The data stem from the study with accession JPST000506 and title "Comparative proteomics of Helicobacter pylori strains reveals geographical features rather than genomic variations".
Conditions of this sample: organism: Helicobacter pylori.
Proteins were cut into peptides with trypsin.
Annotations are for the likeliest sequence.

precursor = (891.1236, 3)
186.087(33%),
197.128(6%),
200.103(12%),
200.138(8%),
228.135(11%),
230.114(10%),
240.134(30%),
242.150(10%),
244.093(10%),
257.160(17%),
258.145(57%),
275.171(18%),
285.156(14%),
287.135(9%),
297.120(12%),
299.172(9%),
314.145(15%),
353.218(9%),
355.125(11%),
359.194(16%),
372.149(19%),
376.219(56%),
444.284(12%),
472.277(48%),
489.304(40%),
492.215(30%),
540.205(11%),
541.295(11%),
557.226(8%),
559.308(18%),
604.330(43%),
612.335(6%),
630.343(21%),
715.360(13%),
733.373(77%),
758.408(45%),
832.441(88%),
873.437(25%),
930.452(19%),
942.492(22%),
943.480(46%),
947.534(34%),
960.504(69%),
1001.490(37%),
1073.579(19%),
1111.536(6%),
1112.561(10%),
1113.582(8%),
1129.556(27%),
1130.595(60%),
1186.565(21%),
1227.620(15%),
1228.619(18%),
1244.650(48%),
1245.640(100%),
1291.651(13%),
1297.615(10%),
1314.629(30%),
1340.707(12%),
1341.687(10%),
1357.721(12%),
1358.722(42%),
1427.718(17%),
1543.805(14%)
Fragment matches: {"internal-QG": 186.087, "internal-AQ": 200.103, "internal-LN-28": 200.138, "internal-LN": 228.135, "internal-TQ": 230.114, "b2-18": 240.134, "internal-QL": 242.150, "internal-QN[Deamidated]": 244.093, "y2-18": 257.160, "b2": 258.145, "y2": 275.171, "internal-LNG": 285.156, "internal-SAQ": 287.135, "internal-GQL": 299.172, "internal-QGQ": 314.145, "b3": 359.194, "internal-AQN[Deamidated]G": 372.149, "y3": 376.219, "a4": 444.284, "b4": 472.277, "y4": 489.304, "b5-18": 541.295, "b5": 559.308, "y5": 604.330, "b6-18": 612.335, "b6": 630.343, "y6-18": 715.360, "y6": 733.373, "b7": 758.408, "y7": 832.441, "b8": 873.437, "b9": 930.452, "y8-18": 942.492, "y8-17": 943.480, "y8": 960.504, "b10": 1001.490, "y9": 1073.579, "b11-18": 1111.536, "y10-17": 1113.582, "b11": 1129.556, "y10": 1130.595, "b12": 1186.565, "y11-17": 1227.620, "y11-17 isotope": 1228.619, "y11": 1244.650, "b13": 1314.629, "y12-17": 1340.707, "y12": 1357.721, "b14": 1427.718}
Best candidate: KETISAQN[Deamidated]GAQGQLNGLQVEDLTQK
Reliability: 0.98
Molecular formula: C111H187N33O43 | Theoretical neutral mass: 2670.3461 Da | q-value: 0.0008 | Measured neutral mass: 2670.349 Da | Order not fixed by the main ion series: K1-E2, Q24-K25